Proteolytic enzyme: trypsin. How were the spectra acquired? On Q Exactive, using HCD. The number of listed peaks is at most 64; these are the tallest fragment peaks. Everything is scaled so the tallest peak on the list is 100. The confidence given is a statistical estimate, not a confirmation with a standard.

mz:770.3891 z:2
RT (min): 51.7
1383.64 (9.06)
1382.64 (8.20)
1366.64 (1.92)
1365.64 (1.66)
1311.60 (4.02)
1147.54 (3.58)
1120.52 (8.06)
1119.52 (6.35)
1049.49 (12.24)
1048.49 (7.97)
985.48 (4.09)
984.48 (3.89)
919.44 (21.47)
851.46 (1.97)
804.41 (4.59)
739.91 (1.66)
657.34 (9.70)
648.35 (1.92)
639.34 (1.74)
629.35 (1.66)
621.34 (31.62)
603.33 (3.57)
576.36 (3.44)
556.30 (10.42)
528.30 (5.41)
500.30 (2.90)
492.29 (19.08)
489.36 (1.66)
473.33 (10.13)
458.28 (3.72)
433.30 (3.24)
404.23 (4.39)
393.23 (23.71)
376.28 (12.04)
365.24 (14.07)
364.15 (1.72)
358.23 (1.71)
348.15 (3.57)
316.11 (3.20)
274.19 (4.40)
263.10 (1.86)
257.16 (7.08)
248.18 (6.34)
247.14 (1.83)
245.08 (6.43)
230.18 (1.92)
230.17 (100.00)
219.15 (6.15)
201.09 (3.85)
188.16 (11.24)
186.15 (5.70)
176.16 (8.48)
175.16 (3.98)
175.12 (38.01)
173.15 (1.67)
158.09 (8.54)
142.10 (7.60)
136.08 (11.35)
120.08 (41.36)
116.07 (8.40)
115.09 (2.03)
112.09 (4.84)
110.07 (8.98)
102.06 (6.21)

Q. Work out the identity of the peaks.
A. y1 at 175.12 | y2 at 274.19 | y4 at 492.29 | y5 at 621.34 | y8 at 984.48 | y9 at 1147.54 | b1 at 393.23 | b2 at 556.30 | b3 at 657.34 | b4 at 804.41 | b5 at 919.44 | b6 at 1048.49 | b7 at 1119.52 | y1-NH3 at 158.09 | y2-NH3 at 257.16 | y3-NH3 at 404.23 | y5-H2O at 603.33 | b3-H2O at 639.34 | a1 at 365.24 | a2 at 528.30 | a3 at 629.35 | int. EA at 201.09 | int. FV-CO at 219.15 | int. DE at 245.08 | int. FV at 247.14 | int. FD at 263.10 | int. DEA at 316.11 | int. EAF at 348.15 | int. TFD at 364.15 | imm(E) at 102.06 | imm(R-NH3) at 112.09 | imm(F) at 120.08 | imm(Y) at 136.08 | tag ion at 230.17 | y8 M+1 at 985.48 | b7 M+1 at 1120.52

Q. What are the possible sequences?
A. [TMT6plex]-YYTFDEAFVR (almost certain, 99%)

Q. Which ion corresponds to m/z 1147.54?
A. m/z 1147.54 is identified as y9, representing the last 9 residues (YTFDEAFVR), charge 1+.

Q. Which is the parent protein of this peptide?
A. Acidic fibroblast growth factor intracellular-binding protein (Fibp, Q9JI19), residues 96 to 105.